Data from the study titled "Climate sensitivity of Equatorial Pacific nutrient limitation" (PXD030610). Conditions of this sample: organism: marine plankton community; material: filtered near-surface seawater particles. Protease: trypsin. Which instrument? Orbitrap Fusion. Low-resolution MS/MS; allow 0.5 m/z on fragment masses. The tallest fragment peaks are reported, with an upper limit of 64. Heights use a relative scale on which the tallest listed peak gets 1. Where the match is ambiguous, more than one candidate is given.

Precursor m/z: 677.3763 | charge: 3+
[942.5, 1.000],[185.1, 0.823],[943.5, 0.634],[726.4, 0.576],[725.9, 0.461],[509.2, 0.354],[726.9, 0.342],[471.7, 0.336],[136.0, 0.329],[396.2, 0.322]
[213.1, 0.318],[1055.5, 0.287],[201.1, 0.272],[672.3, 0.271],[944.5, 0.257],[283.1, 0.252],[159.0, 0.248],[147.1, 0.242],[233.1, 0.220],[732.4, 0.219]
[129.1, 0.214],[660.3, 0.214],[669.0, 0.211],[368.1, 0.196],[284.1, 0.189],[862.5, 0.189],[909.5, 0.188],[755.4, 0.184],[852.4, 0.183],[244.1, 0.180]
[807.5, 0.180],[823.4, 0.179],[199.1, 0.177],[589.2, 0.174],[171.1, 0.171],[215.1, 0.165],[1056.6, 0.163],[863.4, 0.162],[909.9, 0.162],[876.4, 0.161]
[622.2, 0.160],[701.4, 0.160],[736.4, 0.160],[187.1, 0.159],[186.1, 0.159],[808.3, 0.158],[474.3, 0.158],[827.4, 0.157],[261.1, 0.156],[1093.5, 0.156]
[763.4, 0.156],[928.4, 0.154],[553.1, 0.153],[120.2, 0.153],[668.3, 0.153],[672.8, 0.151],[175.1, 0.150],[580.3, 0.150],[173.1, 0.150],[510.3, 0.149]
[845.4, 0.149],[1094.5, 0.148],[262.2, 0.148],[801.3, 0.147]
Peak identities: 120.2: immonium F; 136.0: immonium Y; 147.1: y1+; 185.1: a2+; 213.1: b2+; 284.1: y2+; 471.7: y8++; 580.3: b5+; 726.4: y14++; 732.4: y6+; 763.4: a8+; 807.5: y15++; 845.4: y7+; 862.5: b9+; 909.5: y17++; 942.5: y8+; 943.5: y8+ M+1; 1055.5: y9+; 1056.6: y9+ M+1
Candidates, best first: {"VIFGYPGGAILPIYDAVHK": 0.99}
Modifications: none
Calculated mass: 2029.1037 Da
Mass error: +1.7 ppm
Intensity explained: 42%
Cleavages seen: 10 of 18
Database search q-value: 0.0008
Residues the ladder does not order: V1-I2, F3-G4, P6-A9, Y14-V17